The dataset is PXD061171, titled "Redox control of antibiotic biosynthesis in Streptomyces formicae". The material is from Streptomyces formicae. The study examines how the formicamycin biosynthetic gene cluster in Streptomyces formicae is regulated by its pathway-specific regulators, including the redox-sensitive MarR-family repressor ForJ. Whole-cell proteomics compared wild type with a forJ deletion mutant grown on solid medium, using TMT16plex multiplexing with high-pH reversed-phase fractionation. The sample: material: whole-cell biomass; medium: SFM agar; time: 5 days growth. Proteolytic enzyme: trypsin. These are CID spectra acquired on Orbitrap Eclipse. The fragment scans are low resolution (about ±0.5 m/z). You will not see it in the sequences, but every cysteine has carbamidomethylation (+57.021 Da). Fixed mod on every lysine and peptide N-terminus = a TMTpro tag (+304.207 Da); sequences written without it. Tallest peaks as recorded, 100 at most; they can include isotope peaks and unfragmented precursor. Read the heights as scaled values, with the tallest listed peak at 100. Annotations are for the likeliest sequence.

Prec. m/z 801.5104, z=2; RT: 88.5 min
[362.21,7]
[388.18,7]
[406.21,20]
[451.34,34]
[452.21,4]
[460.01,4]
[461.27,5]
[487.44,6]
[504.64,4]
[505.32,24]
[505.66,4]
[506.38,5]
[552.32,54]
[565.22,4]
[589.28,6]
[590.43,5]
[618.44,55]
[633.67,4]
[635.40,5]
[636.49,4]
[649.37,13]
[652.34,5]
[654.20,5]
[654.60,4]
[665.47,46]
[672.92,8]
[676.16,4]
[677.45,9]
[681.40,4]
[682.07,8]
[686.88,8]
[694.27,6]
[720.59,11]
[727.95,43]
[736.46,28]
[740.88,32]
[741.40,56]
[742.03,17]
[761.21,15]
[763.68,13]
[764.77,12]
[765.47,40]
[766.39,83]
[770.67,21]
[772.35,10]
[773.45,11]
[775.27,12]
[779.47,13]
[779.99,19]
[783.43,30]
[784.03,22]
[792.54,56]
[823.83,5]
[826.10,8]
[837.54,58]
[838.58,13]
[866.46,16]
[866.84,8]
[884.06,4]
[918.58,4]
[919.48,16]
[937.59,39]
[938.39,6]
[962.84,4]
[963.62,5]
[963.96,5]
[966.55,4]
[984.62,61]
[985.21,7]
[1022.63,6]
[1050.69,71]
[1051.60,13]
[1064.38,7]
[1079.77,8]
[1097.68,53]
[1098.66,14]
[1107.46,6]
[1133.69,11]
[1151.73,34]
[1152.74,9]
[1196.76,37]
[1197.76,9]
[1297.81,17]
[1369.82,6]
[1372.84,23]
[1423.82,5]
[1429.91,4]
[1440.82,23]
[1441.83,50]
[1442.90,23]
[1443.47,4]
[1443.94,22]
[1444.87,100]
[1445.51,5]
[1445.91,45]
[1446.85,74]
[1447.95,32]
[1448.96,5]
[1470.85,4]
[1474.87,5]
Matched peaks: y(1) 451.34, y(2) 552.32, y(3) 665.47, y(4) 736.46, y(5) 837.54, y(6) 984.62, y(7) 1097.68, y(8) 1196.76, b(1) 406.21, b(2) 505.32, b(3) 618.44, b(4) 765.47, b(5) 866.46, b(6) 937.59, b(7) 1050.69, b(8) 1151.73, y(6)-H2O 966.55, y(7)-H2O 1079.77, b(2)-H2O 487.44, b(6)-H2O 919.48, b(8)-H2O 1133.69, a(7) 1022.63, prec-H2O 2+ 792.54, y(1) iso1 452.21, y(5) iso1 838.58, b(7) iso1 1051.60, y(7) iso1 1098.66, b(8) iso1 1152.74, y(8) iso1 1197.76
Possible peptides:
1. TVLFTALTK: confident